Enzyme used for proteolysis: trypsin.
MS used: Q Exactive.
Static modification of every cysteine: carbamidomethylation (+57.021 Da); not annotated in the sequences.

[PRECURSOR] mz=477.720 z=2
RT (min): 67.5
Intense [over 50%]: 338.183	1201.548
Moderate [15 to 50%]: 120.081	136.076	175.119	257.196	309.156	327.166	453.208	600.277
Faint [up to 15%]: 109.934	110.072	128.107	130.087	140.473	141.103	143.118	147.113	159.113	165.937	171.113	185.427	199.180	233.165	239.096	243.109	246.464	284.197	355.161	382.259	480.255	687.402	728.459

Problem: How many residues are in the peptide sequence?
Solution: Peptide length = 8 residues.

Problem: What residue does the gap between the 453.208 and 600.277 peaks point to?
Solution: The residue matching the gap of 147.069 is phenylalanine (F), residue mass 147.068.

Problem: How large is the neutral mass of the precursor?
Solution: Using (m/z − 1.00728) × 2, the mass is 953.425 Da.

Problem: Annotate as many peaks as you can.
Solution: 120.081 [immonium F], 136.076 [immonium Y], 175.119 [y1], 327.166 [a4], 338.183 [y2], 355.161 [b4], 453.208 [y3], 600.277 [y4]

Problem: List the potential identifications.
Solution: [Gln->pyro-Glu]-QGSVFDYR, probability 0.99